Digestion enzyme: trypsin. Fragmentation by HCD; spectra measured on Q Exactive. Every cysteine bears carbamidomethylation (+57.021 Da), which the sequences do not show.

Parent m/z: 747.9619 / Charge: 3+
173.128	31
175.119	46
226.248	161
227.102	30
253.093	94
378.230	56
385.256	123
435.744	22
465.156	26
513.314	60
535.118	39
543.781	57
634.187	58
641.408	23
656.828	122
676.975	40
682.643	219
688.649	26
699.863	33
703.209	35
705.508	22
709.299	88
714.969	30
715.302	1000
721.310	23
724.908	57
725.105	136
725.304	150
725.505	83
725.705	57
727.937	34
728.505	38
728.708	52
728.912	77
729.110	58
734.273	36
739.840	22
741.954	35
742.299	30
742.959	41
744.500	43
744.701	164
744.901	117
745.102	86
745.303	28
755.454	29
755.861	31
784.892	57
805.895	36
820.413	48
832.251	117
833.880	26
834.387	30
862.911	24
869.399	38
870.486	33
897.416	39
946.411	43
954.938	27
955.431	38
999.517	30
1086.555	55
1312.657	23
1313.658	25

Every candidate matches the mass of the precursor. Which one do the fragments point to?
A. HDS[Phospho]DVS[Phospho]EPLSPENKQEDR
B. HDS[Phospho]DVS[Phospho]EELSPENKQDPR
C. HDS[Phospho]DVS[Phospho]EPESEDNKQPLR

C
b and y ion matches: 6 for A, 6 for B and 16 for C.

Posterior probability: 0.99
Peak assignments: 175.119: y1, 227.102: int(EP), 253.093: b2, 378.230: y6^2, 385.256: y3, 435.744: y7^2, 465.156: b8-H3PO4^2, 513.314: y4, 535.118: b4, 543.781: y9^2, 634.187: b5, 641.408: y5, 656.828: y11^2, 703.209: b6-H3PO4, 715.302: parent-H3PO4^3, 741.954: parent-H2O^3, 755.454: y6, 755.861: y13-H3PO4^2, 832.251: b7-H3PO4, 862.911: y15-H3PO4^2, 870.486: y7, 946.411: y16-H3PO4^2, 999.517: y8, 1086.555: y9, 1312.657: y11, 1313.658: y11 M+1